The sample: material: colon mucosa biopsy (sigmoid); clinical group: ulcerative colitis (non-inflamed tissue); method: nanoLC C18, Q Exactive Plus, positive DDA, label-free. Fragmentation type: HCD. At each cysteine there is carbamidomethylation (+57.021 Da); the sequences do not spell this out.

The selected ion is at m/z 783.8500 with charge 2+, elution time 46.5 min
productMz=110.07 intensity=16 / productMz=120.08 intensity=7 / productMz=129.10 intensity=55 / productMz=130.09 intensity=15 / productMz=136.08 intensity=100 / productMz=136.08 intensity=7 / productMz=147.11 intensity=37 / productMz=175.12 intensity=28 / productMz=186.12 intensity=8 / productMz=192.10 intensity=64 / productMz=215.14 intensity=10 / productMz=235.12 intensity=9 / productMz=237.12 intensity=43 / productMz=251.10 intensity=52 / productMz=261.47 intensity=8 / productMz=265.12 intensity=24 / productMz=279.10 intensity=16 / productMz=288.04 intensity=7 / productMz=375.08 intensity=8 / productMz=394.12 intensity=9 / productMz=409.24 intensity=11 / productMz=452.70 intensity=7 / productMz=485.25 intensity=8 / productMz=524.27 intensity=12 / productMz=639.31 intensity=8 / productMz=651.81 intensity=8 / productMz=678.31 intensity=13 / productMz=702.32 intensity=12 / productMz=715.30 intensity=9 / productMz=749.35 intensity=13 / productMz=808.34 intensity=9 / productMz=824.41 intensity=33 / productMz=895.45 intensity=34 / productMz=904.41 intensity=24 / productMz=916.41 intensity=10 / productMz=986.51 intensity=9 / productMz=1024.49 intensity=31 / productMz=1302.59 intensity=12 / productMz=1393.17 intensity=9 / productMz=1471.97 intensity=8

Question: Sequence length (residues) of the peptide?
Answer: It has 13 residues.

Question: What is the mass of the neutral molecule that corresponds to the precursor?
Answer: 1565.685 Da, obtained as 2 × (m/z − 1.00728).

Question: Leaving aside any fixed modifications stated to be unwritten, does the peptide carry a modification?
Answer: Yes, modified as follows: deamidation on N3.

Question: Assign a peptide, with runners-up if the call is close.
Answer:
- YTN[Deamidated]YEAGKDDYVK (prob. 99%)

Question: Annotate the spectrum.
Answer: y(1) (147.11); y(3) (409.24); y(4) (524.27); y(7) (824.41); y(8) (895.45); y(9) (1024.49); y(11) (1302.59); y(11)^2 (651.81); y(12)^2 (702.32); b(2) (265.12); y(1)-H2O (129.10); y(1)-NH3 (130.09); a(2) (237.12); GK internal (186.12); N[Deamidated]Y-CO internal (251.10); N[Deamidated]Y internal (279.10); Y immonium (136.08)

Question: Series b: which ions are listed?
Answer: b2.

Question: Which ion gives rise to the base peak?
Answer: The annotation at m/z 136.08 is Y immonium, which stands for the immonium ion of tyrosine.

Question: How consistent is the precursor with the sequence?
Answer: Calculated m/z: 783.8516; error: -2.0 ppm.